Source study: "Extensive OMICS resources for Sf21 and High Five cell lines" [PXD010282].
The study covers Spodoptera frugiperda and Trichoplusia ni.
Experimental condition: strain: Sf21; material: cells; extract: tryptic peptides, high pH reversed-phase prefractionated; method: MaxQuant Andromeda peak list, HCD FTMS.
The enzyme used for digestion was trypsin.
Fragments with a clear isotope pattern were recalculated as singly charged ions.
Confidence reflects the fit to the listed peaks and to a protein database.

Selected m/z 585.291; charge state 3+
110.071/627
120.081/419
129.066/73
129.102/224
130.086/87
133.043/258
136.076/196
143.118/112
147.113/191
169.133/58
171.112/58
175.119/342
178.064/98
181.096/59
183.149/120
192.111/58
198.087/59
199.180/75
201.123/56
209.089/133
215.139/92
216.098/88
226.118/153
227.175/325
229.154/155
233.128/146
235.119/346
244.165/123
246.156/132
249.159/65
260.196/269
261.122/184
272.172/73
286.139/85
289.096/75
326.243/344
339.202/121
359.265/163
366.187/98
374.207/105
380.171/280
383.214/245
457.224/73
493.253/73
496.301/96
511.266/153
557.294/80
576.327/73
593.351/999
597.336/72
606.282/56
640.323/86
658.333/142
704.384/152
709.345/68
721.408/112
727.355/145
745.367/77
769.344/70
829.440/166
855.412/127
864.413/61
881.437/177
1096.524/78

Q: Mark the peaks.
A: 175.119 [y1 +R]; 246.156 [y2 +A]; 383.214 [y3 +H]; 192.111 [y3^2+]; 496.301 [y4 +I]; 593.351 [y5 +P]; 721.408 [y6 +Q]; 881.437 [y7 +C[Carbamidomethyl]]; 1096.524 [y9 +SQ]; 235.119 [b2 +HP]; 511.266 [b4 +YL]; 658.333 [b5 +F]; 745.367 [b6 +S]; 366.187 [y3-17]; 576.327 [y5-17]; 704.384 [y6-17]; 864.413 [y7-17]; 380.171 [b3-18]; 493.253 [b4-18]; 640.323 [b5-18]; 727.355 [b6-18]; 855.412 [b7-18]; 198.087 [int SQ-18]; 216.098 [int SQ]; 226.118 [int QP]; 233.128 [int PY-28]; 261.122 [int PY]; 289.096 [int QC[Carbamidomethyl]]; 339.202 [int QPI]; 374.207 [int PYL]; 110.071 [H immonium]; 120.081 [F immonium]; 133.043 [C(cam) immonium]; 136.076 [Y immonium]

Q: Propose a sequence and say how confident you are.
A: HPYLFSQC[Carbamidomethyl]QPIHAR
Posterior probability: 99%

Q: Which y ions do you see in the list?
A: y1, y2, y3, y4, y5, y6, y7 and y9.